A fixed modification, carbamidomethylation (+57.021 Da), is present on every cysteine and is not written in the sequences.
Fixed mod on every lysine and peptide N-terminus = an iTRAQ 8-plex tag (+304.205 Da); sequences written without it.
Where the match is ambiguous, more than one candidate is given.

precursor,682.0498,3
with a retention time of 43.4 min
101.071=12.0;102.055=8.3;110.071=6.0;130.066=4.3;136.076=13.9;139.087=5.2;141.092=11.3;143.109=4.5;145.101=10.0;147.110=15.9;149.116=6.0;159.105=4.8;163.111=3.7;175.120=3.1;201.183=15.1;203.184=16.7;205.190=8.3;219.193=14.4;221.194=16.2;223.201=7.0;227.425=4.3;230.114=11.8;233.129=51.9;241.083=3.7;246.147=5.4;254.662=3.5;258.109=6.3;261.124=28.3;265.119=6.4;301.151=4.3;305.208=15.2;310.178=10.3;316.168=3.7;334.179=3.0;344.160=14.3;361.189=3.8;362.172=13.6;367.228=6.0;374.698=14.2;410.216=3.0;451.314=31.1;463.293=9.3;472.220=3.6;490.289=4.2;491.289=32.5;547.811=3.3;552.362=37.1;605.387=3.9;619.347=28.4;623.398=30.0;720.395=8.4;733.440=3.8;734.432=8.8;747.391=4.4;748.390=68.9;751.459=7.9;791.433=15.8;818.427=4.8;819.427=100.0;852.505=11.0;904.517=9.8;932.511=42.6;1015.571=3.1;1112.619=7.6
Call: WQEAIPYTQATK 99%
Theoretical neutral mass: 2043.1250 Da; Error: +1.2 ppm; Intensity explained: 74%; Bond coverage: 11 of 11; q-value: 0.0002; Precursor neutral mass: 2043.128 Da; Residues the ladder does not order: none
Annotated peaks:
* 451.314 = y1 +K
* 552.362 = y2 +T
* 623.398 = y3 +A
* 751.459 = y4 +Q
* 852.505 = y5 +T
* 1015.571 = y6 +Y
* 1112.619 = y7 +P
* 491.289 = b1 +W
* 619.347 = b2 +Q
* 748.390 = b3 +E
* 819.427 = b4 +A
* 932.511 = b5 +I
* 605.387 = y3-H2O
* 733.440 = y4-H2O
* 734.432 = y4-NH3
* 367.228 = y4-H2O++
* 547.811 = y7-H2O++
* 463.293 = a1
* 720.395 = a3
* 791.433 = a4
* 904.517 = a5
* 230.114 = internal-TQ
* 233.129 = internal-PY-CO
* 258.109 = internal-QE
* 261.124 = internal-PY
* 265.119 = internal-YT
* 301.151 = internal-TQA
* 344.160 = internal-PYT-H2O
* 362.172 = internal-PYT
* 101.071 = imm(Q)
* 102.055 = imm(E)
* 136.076 = imm(Y)
* 305.208 = whole tag

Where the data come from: The sample was taken from Capra hircus. Sample details: strain: Anhui white goat; material: ovary; itraq mix: prepubertal and pubertal ovaries. Digestion of the proteins employed trypsin. The instrument in this experiment was Q Exactive HF.